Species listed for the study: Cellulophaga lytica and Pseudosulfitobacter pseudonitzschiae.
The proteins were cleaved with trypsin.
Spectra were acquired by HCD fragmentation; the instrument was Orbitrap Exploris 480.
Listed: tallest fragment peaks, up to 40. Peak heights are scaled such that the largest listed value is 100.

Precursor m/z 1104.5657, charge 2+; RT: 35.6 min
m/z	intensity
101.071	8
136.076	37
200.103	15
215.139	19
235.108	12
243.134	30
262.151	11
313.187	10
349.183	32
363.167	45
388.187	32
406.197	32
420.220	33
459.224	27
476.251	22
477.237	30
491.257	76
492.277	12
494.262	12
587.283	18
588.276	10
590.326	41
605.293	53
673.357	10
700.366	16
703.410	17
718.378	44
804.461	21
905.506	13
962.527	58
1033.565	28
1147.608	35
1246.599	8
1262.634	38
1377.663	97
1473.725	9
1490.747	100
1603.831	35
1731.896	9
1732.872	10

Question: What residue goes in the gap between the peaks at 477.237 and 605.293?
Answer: They sit 128.056 apart, and that matches glutamine (Q) (residue mass 128.059).

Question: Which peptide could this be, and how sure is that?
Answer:
* EIYAQIIDDNAGTTLVAASSR | firm, 99%

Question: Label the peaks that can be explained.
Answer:
mz,ion
101.07,Imm-Q
136.08,Imm-Y
200.10,int(AQ)
215.14,a2
235.11,int(YA)
243.13,b2
262.15,y2
313.19,int(AQI)
349.18,y3
363.17,int(YAQ)
388.19,b3-H2O
406.20,b3
420.22,y4
459.22,b4-H2O
476.25,int(IYAQ)
477.24,b4
491.26,y5
587.28,b5-H2O
590.33,y6
605.29,b5
700.37,b6-H2O
703.41,y7
718.38,b6
804.46,y8
905.51,y9
962.53,y10
1033.57,y11
1147.61,y12
1246.60,b11
1262.63,y13
1377.66,y14
1473.73,y15-NH3
1490.75,y15
1603.83,y16
1731.90,y17

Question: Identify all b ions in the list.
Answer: b2, b3, b4, b5, b6 and b11.

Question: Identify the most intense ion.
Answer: The ion at m/z 1490.747 is y15, corresponding to the last 15 residues (IDDNAGTTLVAASSR), charge 1+.